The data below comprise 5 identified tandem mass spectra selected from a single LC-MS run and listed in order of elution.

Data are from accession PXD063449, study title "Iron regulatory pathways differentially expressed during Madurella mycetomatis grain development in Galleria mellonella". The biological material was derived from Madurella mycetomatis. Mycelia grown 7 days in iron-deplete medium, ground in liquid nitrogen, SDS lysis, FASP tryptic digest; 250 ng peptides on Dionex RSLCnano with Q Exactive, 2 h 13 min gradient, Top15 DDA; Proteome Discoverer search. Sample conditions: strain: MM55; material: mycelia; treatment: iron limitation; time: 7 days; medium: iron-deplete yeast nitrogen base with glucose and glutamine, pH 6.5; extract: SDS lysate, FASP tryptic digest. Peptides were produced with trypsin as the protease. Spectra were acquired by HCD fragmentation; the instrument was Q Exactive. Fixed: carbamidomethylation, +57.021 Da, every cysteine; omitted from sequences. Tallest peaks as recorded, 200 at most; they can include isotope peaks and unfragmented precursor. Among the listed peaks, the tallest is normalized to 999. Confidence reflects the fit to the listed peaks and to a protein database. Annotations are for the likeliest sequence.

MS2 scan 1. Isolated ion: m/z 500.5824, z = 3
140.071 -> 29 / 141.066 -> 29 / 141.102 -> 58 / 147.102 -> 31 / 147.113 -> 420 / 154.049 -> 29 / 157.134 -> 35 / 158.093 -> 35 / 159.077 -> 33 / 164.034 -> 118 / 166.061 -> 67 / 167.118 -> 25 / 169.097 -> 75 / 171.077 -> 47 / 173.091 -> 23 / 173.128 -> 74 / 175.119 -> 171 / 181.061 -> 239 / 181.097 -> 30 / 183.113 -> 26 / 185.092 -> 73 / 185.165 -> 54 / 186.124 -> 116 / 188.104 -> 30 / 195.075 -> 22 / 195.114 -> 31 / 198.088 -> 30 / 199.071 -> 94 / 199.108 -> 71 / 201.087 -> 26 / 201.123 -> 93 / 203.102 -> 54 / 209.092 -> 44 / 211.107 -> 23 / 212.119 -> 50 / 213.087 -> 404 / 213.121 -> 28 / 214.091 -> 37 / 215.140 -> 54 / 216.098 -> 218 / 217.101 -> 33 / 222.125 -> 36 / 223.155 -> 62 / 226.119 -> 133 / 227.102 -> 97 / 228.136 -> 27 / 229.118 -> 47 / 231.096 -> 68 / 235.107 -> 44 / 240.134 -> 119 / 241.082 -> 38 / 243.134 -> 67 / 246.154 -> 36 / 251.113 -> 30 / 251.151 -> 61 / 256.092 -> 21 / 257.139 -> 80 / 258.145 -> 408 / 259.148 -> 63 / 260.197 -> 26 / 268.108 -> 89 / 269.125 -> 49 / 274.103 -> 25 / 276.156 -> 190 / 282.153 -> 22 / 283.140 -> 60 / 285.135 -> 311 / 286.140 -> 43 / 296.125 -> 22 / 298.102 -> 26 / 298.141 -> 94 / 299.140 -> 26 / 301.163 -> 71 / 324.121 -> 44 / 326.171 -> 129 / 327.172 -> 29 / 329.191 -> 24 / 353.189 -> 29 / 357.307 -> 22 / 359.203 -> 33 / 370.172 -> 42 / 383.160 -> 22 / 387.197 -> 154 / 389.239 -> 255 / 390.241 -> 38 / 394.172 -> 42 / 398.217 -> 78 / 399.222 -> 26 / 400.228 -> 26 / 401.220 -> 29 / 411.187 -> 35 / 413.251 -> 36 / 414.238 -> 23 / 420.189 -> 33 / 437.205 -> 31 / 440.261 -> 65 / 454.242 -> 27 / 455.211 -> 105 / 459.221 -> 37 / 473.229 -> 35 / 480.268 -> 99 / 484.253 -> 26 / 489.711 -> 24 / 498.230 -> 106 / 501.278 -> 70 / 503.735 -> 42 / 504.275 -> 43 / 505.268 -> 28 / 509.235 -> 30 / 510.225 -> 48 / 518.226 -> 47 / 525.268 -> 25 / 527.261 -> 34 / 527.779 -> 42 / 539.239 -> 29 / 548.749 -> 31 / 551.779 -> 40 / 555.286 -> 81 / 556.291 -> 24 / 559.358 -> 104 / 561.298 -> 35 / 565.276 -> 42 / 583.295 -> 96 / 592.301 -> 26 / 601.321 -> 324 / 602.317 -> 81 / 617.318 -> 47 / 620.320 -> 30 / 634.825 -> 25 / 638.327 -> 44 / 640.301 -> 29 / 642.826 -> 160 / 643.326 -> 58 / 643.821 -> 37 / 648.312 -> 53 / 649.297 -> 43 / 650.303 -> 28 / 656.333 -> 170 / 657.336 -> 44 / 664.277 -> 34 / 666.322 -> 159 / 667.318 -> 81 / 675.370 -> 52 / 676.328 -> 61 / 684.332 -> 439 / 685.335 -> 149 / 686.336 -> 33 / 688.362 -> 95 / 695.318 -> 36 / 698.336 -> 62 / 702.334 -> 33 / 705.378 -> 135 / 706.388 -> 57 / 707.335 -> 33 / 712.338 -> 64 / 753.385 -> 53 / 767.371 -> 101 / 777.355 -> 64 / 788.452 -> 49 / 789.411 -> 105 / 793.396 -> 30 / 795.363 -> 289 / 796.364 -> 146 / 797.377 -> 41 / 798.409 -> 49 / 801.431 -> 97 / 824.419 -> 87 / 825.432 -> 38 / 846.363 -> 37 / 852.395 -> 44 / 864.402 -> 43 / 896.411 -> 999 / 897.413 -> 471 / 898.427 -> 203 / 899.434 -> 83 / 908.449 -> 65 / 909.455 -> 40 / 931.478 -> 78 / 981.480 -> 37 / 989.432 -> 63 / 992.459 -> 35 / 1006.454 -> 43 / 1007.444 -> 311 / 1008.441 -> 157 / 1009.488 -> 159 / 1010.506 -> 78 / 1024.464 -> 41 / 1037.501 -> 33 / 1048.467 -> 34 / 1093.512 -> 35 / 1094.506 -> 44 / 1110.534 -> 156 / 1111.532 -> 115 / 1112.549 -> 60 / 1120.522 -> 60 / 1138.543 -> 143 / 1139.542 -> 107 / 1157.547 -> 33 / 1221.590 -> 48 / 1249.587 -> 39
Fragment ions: 147.113 is y1; 258.145 is y2-H2O; 601.321 is y5; 389.239 is y3; 216.098 is b2; 276.156 is y2; 642.826 is y11²⁺; 387.197 is internal TER; 326.171 is internal PDL; 455.211 is internal EPDL; 583.295 is y10-H2O²⁺; 199.071 is b2-NH3; 298.141 is internal PAE; 301.163 is y5²⁺; 259.148 is y2-H2O isotope; 698.336 is y12-NH3²⁺; 643.326 is y11²⁺ isotope; 527.779 is y9²⁺; 390.241 is y3 isotope; 217.101 is b2 isotope; 198.088 is b2-H2O; 188.104 is a2; 327.172 is internal PDL isotope; 454.242 is internal ERPA; 484.253 is internal TERP; 592.301 is y10²⁺
Leading candidate: SQTERPAEPDLEK (99%)
Explained intensity: 20% | Cleavages seen: 7 of 12 | Protein: 31 kDa ribonucleoprotein, chloroplastic (MMYC01_210098, A0A175VNH0) | Residues: 96-108

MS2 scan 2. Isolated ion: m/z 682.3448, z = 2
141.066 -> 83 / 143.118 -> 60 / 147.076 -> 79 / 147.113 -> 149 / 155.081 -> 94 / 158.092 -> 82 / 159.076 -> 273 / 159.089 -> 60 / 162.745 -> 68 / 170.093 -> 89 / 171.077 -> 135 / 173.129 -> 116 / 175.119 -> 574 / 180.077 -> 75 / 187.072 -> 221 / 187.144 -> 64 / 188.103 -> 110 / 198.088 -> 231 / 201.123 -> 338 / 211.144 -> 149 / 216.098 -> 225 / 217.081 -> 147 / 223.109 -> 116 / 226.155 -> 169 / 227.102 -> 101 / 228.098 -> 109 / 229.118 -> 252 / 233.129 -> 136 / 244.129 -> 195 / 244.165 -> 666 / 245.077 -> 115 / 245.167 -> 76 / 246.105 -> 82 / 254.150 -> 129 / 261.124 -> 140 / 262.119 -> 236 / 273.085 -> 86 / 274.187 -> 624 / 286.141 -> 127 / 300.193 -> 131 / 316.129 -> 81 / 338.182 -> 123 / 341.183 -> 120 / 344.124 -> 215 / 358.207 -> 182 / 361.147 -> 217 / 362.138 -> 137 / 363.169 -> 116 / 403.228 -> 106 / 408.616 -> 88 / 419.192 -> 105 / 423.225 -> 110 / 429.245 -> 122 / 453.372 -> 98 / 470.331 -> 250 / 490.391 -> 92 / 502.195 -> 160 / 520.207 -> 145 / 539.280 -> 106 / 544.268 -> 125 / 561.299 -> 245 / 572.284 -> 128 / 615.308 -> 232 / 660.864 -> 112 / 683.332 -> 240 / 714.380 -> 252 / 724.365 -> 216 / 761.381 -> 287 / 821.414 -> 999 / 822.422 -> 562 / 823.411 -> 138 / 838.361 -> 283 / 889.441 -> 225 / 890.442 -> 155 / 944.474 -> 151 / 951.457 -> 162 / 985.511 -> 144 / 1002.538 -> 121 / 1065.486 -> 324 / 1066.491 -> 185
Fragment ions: 244.165 is y2; 714.380 is y7; 615.308 is y6; 198.088 is b2-H2O; 216.098 is b2; 361.147 is b3-H2O; 358.207 is y3; 226.155 is y2-H2O; 147.113 is y1; 520.207 is b5-NH3; 362.138 is b3-NH3; 300.193 is internal SIV; 286.141 is internal VAD; 544.268 is y5; 429.245 is y4; 341.183 is y3-NH3; 188.103 is a2; 245.167 is y2 isotope
Leading candidate: QSYASIVADANPK (99%)
Explained intensity: 23% | Cleavages seen: 8 of 12 | Protein: Stomatin-like protein 3 (MMYC01_201961, A0A175WGS6) | Residues: 41-53

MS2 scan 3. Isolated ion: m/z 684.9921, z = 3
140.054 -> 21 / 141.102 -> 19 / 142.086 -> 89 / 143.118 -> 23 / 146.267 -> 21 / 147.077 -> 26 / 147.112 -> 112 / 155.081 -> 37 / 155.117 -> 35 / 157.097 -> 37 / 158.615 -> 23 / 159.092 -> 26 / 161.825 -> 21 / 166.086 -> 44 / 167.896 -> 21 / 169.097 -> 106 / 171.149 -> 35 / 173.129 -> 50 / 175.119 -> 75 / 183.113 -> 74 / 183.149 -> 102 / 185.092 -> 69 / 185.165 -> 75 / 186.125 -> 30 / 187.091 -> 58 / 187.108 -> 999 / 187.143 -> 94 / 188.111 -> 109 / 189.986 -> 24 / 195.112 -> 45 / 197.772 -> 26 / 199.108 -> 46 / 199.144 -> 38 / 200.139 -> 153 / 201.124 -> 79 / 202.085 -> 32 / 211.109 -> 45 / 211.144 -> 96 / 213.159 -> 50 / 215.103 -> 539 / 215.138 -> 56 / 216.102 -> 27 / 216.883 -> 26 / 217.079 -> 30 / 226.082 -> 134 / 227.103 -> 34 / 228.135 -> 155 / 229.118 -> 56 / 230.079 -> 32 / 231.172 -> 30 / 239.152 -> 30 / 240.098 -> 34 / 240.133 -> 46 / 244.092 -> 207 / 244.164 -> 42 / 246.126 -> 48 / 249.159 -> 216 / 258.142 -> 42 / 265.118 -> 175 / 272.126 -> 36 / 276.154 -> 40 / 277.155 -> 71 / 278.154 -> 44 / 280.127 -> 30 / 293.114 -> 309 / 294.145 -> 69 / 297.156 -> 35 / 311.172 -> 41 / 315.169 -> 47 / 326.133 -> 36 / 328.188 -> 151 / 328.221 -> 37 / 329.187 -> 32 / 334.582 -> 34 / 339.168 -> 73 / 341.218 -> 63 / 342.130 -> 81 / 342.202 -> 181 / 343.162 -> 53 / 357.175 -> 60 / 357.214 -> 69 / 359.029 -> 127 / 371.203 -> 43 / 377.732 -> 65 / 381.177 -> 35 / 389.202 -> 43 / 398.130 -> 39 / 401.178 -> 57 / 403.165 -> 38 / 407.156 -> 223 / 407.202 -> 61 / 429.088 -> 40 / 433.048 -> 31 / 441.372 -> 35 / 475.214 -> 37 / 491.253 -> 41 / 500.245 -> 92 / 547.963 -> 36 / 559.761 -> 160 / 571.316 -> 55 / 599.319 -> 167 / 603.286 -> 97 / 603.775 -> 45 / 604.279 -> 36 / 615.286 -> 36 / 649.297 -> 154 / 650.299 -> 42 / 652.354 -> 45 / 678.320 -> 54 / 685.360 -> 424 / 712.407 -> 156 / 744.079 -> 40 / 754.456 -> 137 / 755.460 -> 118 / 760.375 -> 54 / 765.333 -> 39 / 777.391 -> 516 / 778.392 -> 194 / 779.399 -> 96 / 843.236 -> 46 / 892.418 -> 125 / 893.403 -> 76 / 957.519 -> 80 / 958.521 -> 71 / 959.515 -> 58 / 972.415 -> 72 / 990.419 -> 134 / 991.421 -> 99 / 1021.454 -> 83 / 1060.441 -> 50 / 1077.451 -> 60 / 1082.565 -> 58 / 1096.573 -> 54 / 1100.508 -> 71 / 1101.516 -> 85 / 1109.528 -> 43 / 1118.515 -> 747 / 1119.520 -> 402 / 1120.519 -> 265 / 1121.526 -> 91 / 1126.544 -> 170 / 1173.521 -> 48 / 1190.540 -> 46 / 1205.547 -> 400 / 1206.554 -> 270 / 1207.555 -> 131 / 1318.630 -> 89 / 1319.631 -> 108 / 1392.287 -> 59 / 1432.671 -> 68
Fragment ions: 187.108 is a2; 1118.515 is y9; 215.103 is b2; 777.391 is y6; 1119.520 is y9 isotope; 1205.547 is y10; 293.114 is internal YE; 1206.554 is y10 isotope; 1120.519 is y9 2nd isotope; 407.156 is internal YEN; 249.159 is internal IY-CO; 244.092 is internal EN; 778.392 is y6 isotope; 265.118 is internal YE-CO; 559.761 is y9²⁺; 228.135 is internal NL; 200.139 is internal NL-CO; 328.188 is b3; 226.082 is internal EN-H2O; 1207.555 is y10 2nd isotope; 892.418 is y7; 147.112 is y1; 188.111 is a2 isotope; 1319.631 is y11 isotope; 603.286 is y10²⁺; 779.399 is y6 2nd isotope; 500.245 is internal EDVR; 1121.526 is y9 3rd isotope; 1318.630 is y11; 1101.516 is y9-H2O isotope; 1021.454 is y8; 342.130 is internal PED; 201.124 is internal LS; 185.165 is internal VI-CO; 183.113 is internal LS-H2O; 339.168 is internal ENL-H2O; 1100.508 is y9-H2O; 277.155 is internal IY; 185.092 is internal SP; 1432.671 is y12; 407.202 is y3; 357.175 is internal ENL; 678.320 is y5; 760.375 is y6-NH3; 173.129 is internal LS-CO; 213.159 is internal VI; 315.169 is internal NLS; 199.108 is internal PE-CO; 389.202 is y6²⁺; 371.203 is internal DVR; 258.142 is y2-H2O; 491.253 is b4; 276.154 is y2; 157.097 is internal SP-CO; 297.156 is internal NLS-H2O; 227.103 is internal PE
Leading candidate: DVIYENLSPEDVRDMEK as its M+1 isotope (99%)
Explained intensity: 61% | Cleavages seen: 14 of 16 | Protein: Protein arg-6, mitochondrial (MMYC01_207292, A0A175VYM0) | Residues: 608-624

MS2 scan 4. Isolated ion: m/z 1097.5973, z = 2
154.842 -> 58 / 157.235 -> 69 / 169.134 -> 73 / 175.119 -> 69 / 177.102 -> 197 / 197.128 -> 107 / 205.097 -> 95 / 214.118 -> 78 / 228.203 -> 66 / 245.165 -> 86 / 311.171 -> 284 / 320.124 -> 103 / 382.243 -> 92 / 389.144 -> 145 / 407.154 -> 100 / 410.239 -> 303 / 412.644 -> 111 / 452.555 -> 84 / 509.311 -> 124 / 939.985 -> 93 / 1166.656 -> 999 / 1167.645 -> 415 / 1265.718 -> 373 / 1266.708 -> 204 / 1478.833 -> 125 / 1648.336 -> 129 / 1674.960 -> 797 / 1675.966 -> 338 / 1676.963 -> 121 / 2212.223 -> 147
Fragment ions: 1166.656 is y10; 1674.960 is y15; 1265.718 is y11; 1675.966 is y15 isotope; 410.239 is internal PVNV; 311.171 is internal PVN; 177.102 is a2; 389.144 is b4-H2O; 1478.833 is y13; 509.311 is internal PVNVV; 1676.963 is y15 2nd isotope; 197.128 is internal PV; 320.124 is b3; 407.154 is b4; 205.097 is b2; 214.118 is internal VN; 169.134 is internal PV-CO; 175.119 is y1
Leading candidate: GFDSIPVNVVPITQNPVIER (90%)
Explained intensity: 74% | Cleavages seen: 8 of 19 | Protein: 40S ribosomal protein S17 (MMYC01_209231, A0A175VUW6) | Residues: 116-135

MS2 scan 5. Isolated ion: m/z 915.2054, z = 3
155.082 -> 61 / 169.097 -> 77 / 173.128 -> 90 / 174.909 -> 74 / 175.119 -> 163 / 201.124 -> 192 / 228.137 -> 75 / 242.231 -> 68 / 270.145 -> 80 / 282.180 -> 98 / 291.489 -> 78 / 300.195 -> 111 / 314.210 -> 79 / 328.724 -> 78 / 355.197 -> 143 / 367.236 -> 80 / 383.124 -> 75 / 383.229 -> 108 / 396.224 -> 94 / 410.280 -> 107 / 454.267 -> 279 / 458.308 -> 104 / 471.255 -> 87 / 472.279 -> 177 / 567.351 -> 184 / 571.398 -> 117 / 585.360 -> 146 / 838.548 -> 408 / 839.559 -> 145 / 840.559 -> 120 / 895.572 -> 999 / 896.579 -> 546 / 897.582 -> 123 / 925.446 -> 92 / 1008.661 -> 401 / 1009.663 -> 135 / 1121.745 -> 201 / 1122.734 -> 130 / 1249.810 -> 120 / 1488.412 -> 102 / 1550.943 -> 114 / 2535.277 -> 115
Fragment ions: 895.572 is y9; 896.579 is y9 isotope; 838.548 is y8; 1008.661 is y10; 454.267 is b5-H2O; 1121.745 is y11; 201.124 is b2; 567.351 is b6-H2O; 472.279 is b5; 175.119 is y1; 585.360 is b6; 839.559 is y8 isotope; 1009.663 is y10 isotope; 897.582 is y9 2nd isotope; 1249.810 is y12; 840.559 is y8 2nd isotope; 571.398 is y5; 300.195 is b3; 383.229 is b4-H2O; 458.308 is y4; 282.180 is b3-H2O; 396.224 is internal PAIN; 173.128 is a2; 314.210 is internal IVT; 169.097 is internal PA; 228.137 is internal IN; 155.082 is internal GP
Leading candidate: SIVTALIPAINTNDAQLLGPGLLVLAR (90%)
Explained intensity: 79% | Cleavages seen: 12 of 26 | Protein: Cullin-associated NEDD8-dissociated protein 1, C-terminal part (MMYC01_205763, A0A175W2L0) | Residues: 818-844